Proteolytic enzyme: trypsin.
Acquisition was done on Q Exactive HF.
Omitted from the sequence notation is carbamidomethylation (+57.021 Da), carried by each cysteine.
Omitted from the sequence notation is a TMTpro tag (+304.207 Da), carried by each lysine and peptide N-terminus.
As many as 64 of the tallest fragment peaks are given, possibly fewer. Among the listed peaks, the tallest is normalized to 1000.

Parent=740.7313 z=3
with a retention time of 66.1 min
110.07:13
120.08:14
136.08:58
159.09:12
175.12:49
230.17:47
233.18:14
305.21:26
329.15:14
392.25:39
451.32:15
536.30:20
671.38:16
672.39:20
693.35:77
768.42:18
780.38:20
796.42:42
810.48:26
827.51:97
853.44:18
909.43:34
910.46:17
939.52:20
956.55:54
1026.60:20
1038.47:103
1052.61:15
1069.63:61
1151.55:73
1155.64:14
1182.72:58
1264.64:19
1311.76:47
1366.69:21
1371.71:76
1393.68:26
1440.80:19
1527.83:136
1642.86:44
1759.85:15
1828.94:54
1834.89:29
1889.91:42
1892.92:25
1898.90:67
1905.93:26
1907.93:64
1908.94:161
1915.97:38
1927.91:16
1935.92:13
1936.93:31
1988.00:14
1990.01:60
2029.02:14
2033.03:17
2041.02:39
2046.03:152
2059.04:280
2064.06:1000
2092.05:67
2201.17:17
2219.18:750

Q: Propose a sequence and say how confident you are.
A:
1) SWDSEEILEGYKR	99%

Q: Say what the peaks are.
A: 175.12 (y(1)) | 827.51 (y(4)) | 956.55 (y(5)) | 1069.63 (y(6)) | 1182.72 (y(7)) | 1311.76 (y(8)) | 1440.80 (y(9)) | 1527.83 (y(10)) | 1642.86 (y(11)) | 1828.94 (y(12)) | 392.25 (b(1)) | 693.35 (b(3)) | 780.38 (b(4)) | 909.43 (b(5)) | 1038.47 (b(6)) | 1151.55 (b(7)) | 1264.64 (b(8)) | 1393.68 (b(9)) | 810.48 (y(4)-NH3) | 939.52 (y(5)-NH3) | 1052.61 (y(6)-NH3) | 2029.02 (b(12)-NH3) | 136.08 (imm. Y) | 159.09 (imm. W) | 305.21 (intact tag)